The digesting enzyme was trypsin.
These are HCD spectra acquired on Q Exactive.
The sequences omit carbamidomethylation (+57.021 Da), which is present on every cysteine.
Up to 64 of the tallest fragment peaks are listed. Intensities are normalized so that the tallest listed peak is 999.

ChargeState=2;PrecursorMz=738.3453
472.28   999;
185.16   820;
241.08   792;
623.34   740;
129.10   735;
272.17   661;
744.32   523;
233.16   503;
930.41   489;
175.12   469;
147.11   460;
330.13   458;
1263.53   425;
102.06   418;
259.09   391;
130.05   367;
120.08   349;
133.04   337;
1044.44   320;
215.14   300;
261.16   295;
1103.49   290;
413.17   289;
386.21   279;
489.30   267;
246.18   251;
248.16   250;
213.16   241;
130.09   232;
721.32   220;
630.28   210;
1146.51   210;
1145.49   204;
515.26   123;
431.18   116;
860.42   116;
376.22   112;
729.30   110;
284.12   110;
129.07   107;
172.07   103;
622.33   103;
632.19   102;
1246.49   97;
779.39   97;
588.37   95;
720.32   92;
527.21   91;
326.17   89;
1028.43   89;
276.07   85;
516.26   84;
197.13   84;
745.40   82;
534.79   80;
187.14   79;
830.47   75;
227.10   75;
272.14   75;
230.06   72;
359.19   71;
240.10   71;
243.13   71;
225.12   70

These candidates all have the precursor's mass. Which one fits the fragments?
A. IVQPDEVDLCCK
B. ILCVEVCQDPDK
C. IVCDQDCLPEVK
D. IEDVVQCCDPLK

Candidate C, IVCDQDCLPEVK. Matched b and y fragment ions: 3 for A, 2 for B, 8 for C and 3 for D.

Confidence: 99%
Annotated peaks:
imm E: 102.06
y1-18: 129.10
y1-17: 130.09
imm C(cam): 133.04
y1: 147.11
a2: 185.16
b2: 213.16
y2: 246.18
internal PEV: 326.17
y4: 472.28
y6: 745.40
y7: 860.42
y9: 1103.49
y10-17: 1246.49
y10: 1263.53
Probably mixed in: FLEQQNQVLQTK, charge 2, m/z 738.40; its peaks: y2 248.16, b2 261.16, y3 376.22, y4 489.30, y5 588.37, y7 830.47